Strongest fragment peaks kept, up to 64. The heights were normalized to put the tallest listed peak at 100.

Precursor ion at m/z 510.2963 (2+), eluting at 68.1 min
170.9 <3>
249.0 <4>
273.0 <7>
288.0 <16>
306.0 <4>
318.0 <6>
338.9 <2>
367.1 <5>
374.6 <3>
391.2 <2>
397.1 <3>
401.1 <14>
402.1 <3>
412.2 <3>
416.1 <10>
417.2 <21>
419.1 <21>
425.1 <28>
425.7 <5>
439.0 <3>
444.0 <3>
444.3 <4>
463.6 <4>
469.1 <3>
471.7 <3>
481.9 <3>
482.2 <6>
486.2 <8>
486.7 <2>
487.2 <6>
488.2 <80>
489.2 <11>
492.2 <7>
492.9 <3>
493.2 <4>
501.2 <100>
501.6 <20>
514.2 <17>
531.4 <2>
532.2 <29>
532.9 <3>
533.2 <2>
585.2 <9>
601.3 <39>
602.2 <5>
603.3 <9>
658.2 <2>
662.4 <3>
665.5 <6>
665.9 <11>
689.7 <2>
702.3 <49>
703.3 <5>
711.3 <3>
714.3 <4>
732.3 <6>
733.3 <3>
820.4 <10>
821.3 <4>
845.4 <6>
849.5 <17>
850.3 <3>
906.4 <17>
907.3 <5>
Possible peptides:
  IGFTIAEIR	99%
Modified residues: none
Calculated monoisotopic mass: 1018.5811 Da
Mass error: -3.0 ppm
Intensity explained: 76%
Cleavages seen: 8 of 8
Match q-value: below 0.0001
Measured neutral mass: 1018.578 Da
Interpreted peaks: 288.0: y_2 +IR, 417.2: y_3 +E, 488.2: y_4 +A, 601.3: y_5 +I, 702.3: y_6 +T, 849.5: y_7 +F, 425.1: y_7++, 906.4: y_8 +G, 318.0: b_3 +IGF, 419.1: b_4 +T, 532.2: b_5 +I, 603.3: b_6 +A, 732.3: b_7 +E, 845.4: b_8 +I, 416.1: y_7-H2O++, 401.1: b_4-H2O, 514.2: b_5-H2O, 585.2: b_6-H2O, 714.3: b_7-H2O, 501.2: precursor-H2O++, 402.1: b_4-H2O M+1, 489.2: y_4 M+1, 602.2: y_5 M+1, 703.3: y_6 M+1, 733.3: b_7 M+1, 850.3: y_7 M+1, 907.3: y_8 M+1

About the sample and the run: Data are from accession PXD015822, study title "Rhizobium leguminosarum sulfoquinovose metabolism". Organism(s): Rhizobium cf. leguminosarum. Conditions of this sample: material: whole cell lysate; treatment: sulfoquinovose. Digested with trypsin. The fragmentation method was CID, and the measurements were made on LTQ Orbitrap Elite. Expect fragment mass errors of up to 0.5 m/z.